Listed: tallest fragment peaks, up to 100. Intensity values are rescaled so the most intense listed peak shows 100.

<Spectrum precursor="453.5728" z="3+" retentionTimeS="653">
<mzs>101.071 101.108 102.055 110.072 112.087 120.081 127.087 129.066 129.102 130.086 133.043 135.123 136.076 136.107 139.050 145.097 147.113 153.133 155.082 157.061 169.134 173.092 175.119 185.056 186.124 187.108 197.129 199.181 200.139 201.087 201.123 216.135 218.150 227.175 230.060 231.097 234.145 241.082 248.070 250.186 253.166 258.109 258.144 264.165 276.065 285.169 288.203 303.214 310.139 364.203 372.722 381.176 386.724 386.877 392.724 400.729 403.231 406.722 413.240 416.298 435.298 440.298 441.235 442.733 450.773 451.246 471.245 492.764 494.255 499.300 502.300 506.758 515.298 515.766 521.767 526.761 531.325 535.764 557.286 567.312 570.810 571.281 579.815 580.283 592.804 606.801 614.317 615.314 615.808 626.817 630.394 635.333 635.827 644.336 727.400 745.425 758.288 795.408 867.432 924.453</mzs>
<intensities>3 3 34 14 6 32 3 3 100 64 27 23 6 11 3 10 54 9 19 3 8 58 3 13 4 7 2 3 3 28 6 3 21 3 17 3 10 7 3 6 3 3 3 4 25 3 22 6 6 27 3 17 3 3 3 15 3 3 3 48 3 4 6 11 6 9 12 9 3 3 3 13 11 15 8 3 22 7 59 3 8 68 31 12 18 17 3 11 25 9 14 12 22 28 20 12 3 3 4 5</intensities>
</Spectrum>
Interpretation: AEEERLRQEAK
Chance of being right: 99%
Modified residues: none
Molecular formula: C55H95N19O21
Theoretical neutral mass: 1357.6950 Da
Explained intensity: 45%
Backbone bonds with an ion: 9 of 10
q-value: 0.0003
Annotation:
y1-H2O	129.102
b9++	571.281
y1-NH3	130.086
a2	173.092
y1	147.113
immonium E	102.055
y9++	579.815
y10++	644.336
b2	201.087
y10-NH3++	635.827
y2	218.150
b10++	606.801
b8++	506.758
y10-H2O++	635.333
y8++	515.298
b7++	442.733
y9-H2O++	570.810
y2-NH3	201.123
y7++	450.773
immonium R-NH3	112.087
b7-NH3	867.432
immonium Q	101.071
y9+++	386.877
y2-H2O	200.139
y6++	372.722
immonium K	101.108

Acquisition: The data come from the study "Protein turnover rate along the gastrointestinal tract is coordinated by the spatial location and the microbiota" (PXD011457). The sample analysed here came from Mus musculus. Conditions of this sample: treatment: germ-free. Proteolysis was carried out with trypsin. The spectra were recorded with HCD fragmentation.